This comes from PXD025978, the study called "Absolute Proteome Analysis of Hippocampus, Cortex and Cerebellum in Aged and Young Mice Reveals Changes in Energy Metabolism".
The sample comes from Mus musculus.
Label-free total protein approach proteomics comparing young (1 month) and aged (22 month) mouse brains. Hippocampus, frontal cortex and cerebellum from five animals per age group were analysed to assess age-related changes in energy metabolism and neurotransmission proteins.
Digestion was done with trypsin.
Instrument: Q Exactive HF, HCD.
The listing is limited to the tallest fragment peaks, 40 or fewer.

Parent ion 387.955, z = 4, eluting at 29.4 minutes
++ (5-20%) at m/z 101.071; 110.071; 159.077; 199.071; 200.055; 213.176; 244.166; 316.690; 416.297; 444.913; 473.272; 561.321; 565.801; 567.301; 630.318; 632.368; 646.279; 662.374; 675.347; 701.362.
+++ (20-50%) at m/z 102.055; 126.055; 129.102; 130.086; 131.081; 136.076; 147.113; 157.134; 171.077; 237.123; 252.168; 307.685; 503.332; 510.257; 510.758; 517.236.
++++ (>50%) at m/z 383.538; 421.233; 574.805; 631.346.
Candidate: ESALSRASDESLRK
Est. probability: 0.99
Chemical formula: C62H109N21O25 | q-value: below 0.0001 | Organism: Mus musculus
Annotation: {"574.805": "y10 2+", "631.346": "y11 2+", "421.233": "y11 3+", "383.538": "y10 3+", "102.055": "a1", "503.332": "y4", "131.081": "internal SA-CO", "307.685": "y5-H2O 2+", "129.102": "y1-H2O", "147.113": "y1", "252.168": "y4 2+", "130.086": "y1-NH3", "632.368": "y5", "159.077": "internal SA", "316.690": "y5 2+", "444.913": "y12 3+", "416.297": "y3", "565.801": "y10-H2O 2+", "199.071": "b2-H2O"}